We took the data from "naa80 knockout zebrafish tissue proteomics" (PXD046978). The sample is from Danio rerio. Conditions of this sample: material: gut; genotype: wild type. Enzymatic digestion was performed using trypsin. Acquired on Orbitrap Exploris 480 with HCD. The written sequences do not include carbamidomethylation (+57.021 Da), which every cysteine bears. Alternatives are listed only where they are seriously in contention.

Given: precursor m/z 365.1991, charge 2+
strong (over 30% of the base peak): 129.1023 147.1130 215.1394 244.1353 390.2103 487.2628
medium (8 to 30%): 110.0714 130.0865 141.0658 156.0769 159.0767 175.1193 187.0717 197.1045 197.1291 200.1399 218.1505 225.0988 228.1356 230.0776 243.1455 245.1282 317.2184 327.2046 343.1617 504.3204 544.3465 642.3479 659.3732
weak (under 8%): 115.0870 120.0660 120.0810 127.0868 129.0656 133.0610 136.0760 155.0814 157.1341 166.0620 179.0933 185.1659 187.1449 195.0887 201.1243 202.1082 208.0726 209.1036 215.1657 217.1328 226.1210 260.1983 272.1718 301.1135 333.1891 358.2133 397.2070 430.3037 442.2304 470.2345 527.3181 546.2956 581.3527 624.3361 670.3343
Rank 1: EIPGASR
Certainty: 90%
Alternatives: -
Backbone bonds with an ion: 4 of 6; Measured neutral mass: 728.384 Da; Specificity: one end was not made by the enzyme
Labelled peaks: 175.12 [y1], 215.14 [a2], 226.12 [internal PGA], 244.14 [y5 2+], 245.13 [y2-NH3], 333.19 [y3], 390.21 [y4], 397.21 [b4], 470.23 [y5-NH3], 487.26 [y5]